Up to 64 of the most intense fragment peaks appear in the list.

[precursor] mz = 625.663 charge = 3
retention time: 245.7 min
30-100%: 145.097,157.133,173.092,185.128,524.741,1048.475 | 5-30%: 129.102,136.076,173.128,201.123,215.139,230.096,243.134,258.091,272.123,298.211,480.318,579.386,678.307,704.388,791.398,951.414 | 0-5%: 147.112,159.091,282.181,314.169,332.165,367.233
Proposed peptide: ALIVSLMVPC(cam)IEESWK (fairly confident, 90%)
Mods: carbamidomethylation on C10
Elemental formula: C85H139N19O24S2
Calculated monoisotopic mass: 1873.9682 Da
Explained intensity: 79%
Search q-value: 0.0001
Protein's organism: Pseudomonas putida
Measured neutral mass: 1873.967 Da
Ion assignments: 129.10 [y1-18], 147.11 [y1], 157.13 [a2], 159.09 [Imm-W], 173.13 [internal SL-28], 185.13 [b2], 201.12 [internal SL], 215.14 [internal IE-28], 230.10 [internal PC(cam)-28], 243.13 [internal IE], 258.09 [internal PC(cam)], 298.21 [b3], 332.17 [internal SLM], 524.74 [y8^2+], 579.39 [b6-18], 678.31 [y5], 791.40 [y6], 951.41 [y7], 1048.48 [y8]

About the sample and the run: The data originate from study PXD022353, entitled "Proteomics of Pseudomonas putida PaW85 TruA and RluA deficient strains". organism=Pseudomonas putida KT2440. Experimental condition: strain: PaW85 (KT2440 isogenic); material: whole cells; genotype: truA deletion; medium: M9 glucose + casamino acids; time: mid-log phase. Enzyme used for proteolysis: trypsin. The measurements were made on LTQ Orbitrap XL.